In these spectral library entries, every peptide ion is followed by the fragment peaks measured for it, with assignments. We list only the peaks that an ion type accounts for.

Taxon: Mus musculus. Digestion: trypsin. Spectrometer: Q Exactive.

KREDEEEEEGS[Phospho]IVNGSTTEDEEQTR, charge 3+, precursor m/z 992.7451
175.118 : 7 (y1)
276.165 : 5 (y2)
404.223 : 14 (y3)
650.766 : 48 (b11-H3PO4^2+)
662.308 : 29 (y5)
707.307 : 50 (b12-H3PO4^2+)
756.842 : 36 (b13-H3PO4^2+)
777.332 : 41 (y6)
813.863 : 27 (b14-H3PO4^2+)
916.402 : 17 (b7)
1007.428 : 45 (y8)
1174.478 : 21 (b9)
1195.503 : 29 (y10)
1252.528 : 72 (y11)
1300.528 : 20 (b11-H3PO4)
1349.550 : 24 (y12-NH3)
1366.569 : 100 (y12)
1413.608 : 13 (b12-H3PO4)
Reliability: confident, 99%

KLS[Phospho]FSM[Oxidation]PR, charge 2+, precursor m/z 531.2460
120.081 : 3 (F immonium)
158.092 : 3 (y1-NH3)
175.119 : 24 (y1)
225.159 : 26 (b2-NH3)
242.186 : 55 (b2)
255.144 : 23 (y2-NH3)
272.171 : 20 (y2)
311.204 : 11 (b3-H3PO4)
442.242 : 30 (y4-CH4SO)
482.256 : 100 (precursor-H3PO4^2+)
499.248 : 12 (precursor-CH4SO^2+)
506.239 : 17 (y4)
589.308 : 62 (y5-CH4SO)
653.306 : 32 (y5)
722.326 : 100 (y6-H3PO4)
835.412 : 57 (y7-H3PO4)
Reliability: confident, 99%